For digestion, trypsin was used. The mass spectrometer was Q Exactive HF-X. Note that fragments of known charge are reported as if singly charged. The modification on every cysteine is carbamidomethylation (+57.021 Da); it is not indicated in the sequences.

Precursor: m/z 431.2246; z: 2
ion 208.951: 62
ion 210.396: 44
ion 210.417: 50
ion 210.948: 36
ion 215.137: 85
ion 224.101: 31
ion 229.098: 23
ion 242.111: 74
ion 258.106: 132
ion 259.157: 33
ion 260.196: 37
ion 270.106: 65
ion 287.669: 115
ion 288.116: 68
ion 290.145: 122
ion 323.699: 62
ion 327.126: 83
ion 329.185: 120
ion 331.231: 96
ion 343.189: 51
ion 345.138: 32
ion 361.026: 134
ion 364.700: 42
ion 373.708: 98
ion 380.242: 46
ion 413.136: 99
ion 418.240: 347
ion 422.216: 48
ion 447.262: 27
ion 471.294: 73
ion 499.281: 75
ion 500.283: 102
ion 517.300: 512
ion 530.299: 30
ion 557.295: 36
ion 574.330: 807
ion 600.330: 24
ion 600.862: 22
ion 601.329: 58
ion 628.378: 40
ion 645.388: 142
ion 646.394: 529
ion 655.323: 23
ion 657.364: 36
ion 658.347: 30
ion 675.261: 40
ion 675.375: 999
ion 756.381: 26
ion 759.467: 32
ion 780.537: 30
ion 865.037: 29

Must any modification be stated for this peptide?
No, none to report.

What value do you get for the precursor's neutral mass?
Take the m/z, subtract 1.00728, multiply what remains by 2, and you get 860.435 Da.

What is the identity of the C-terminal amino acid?
Arginine, R.

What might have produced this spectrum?
DATGVKDR (99%)

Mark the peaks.
y2+ 290.15 | y3+ 418.24 | y4+ 517.30 | y4++ 259.16 | y5+ 574.33 | y5++ 287.67 | y6+ 675.38 | y7++ 373.71 | b3+ 288.12 | b4+ 345.14 | y4-NH3+ 500.28 | y5-NH3+ 557.30 | y6-H2O+ 657.36 | y6-NH3+ 658.35 | y6-H2O++ 329.19 | y7-H2O++ 364.70 | b3-H2O+ 270.11 | b4-H2O+ 327.13 | precursor-H2O++ 422.22

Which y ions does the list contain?
y2, y3, y4, y5, y6 and y7.

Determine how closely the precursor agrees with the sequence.
-0.6 ppm, based on a calculated m/z of 431.2249.

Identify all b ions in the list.
b3 and b4.

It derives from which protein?
Small ribosomal subunit protein uS12 (rpsL, B1XI66, Picosynechococcus sp.), residues 103 to 110.